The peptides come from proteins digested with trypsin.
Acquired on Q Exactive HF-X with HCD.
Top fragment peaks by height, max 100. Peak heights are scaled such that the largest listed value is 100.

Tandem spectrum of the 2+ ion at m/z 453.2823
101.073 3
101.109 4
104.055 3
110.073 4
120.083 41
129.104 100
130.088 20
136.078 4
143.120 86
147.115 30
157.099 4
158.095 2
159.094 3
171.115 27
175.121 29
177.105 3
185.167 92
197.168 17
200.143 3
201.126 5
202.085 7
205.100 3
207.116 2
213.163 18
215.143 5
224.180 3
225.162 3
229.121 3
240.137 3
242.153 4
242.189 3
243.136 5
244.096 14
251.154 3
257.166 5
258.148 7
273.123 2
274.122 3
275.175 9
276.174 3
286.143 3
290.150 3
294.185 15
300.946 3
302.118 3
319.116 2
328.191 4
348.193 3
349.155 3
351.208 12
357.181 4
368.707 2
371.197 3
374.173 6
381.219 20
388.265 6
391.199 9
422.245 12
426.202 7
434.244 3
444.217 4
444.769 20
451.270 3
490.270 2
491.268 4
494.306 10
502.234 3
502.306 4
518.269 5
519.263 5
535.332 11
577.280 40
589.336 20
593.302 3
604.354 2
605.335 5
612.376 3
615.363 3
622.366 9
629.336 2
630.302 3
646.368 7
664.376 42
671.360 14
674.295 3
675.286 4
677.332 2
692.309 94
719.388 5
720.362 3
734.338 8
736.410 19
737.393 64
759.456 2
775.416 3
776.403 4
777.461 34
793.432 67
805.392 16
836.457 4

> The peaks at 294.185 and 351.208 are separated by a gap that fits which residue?
The gap comes to 57.023. The residue that fits is glycine (G), residue mass 57.021.

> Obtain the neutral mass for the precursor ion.
By the relation M = (m/z − 1.00728) × 2, M is 904.550 Da.

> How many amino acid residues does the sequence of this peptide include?
Peptide length = 8 residues.

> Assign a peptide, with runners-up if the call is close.
KIEIAGFK
Conf.: 0.99

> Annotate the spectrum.
a1 = 101.11, Imm-F = 120.08, y1-H2O = 129.10, y1-NH3 = 130.09, y1 = 147.12, b2-H2O = 224.18, b2-NH3 = 225.16, IAG internal = 242.15, b2 = 242.19, y2-H2O = 276.17, y2 = 294.19, y3 = 351.21, EIAG internal = 371.20, y4 = 422.25, precursor-NH3++ = 444.77, y5 = 535.33, b6 = 612.38, y6-H2O = 646.37, y6 = 664.38, b7 = 759.46, y7 = 777.46
Probably mixed in: VIDWTDR [z=2] - y1 = 175.12, b2 = 213.16, y2 = 290.15, b3 = 328.19, y3 = 391.20, y4 = 577.28, y5 = 692.31, y6 = 805.39